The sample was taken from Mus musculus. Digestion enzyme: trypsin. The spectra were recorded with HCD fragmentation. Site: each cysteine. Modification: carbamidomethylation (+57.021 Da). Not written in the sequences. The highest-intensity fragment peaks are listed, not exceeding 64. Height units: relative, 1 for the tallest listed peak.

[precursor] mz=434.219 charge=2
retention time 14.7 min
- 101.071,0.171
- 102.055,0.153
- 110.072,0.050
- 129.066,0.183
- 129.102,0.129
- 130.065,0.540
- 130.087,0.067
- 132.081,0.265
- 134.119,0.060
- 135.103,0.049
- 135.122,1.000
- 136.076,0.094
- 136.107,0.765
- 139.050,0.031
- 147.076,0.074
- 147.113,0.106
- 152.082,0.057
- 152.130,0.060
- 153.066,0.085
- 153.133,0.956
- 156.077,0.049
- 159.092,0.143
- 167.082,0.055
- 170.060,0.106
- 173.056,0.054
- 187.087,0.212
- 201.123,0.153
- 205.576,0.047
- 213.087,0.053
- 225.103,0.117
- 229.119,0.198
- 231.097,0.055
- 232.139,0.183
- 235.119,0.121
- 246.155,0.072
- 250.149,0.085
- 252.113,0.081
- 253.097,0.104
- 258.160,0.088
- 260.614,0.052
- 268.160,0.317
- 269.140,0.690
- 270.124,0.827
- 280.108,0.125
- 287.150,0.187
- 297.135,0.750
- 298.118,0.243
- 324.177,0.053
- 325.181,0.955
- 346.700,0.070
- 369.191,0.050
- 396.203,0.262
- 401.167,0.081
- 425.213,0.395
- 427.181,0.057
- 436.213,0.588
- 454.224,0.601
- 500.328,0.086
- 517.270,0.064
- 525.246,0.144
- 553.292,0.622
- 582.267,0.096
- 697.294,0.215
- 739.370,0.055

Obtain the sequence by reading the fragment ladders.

With m/z 434.219 and charge 2+, the precursor has a neutral mass of 866.423 Da.

y ions read from the C-terminal end; the starting point is water plus a proton (19.018):
y1 153.133: +134.115 = K(+6.02)
y2 268.160: +115.027 = D
y3 325.181: +57.021 = G
y4 454.224: +129.043 = E
y5 553.292: +99.068 = V
y6 739.370: +186.078 = W
Last y -> MH+ (whole peptide): 128.06 = Q

Assigned peptide QWVEGDK(+6.02), theoretical mass 866.423 Da.

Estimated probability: 99%
What each peak is: 101.071 = a(1)+, 102.055 = imm(E), 135.122 = y(1)-H2O+, 136.107 = y(1)-NH3+, 153.133 = y(1)+, 159.092 = imm(W), 173.056 = int GD, 201.123 = int VE-CO, 229.119 = int VE, 250.149 = y(2)-H2O+, 268.160 = y(2)+, 287.150 = a(2)+, 297.135 = b(2)-H2O+, 298.118 = b(2)-NH3+, 325.181 = y(3)+, 396.203 = b(3)-H2O+, 401.167 = int VEGD, 425.213 = prec-H2O++, 436.213 = y(4)-H2O+, 454.224 = y(4)+, 525.246 = b(4)-H2O+, 553.292 = y(5)+, 582.267 = b(5)-H2O+, 697.294 = b(6)-H2O+, 739.370 = y(6)+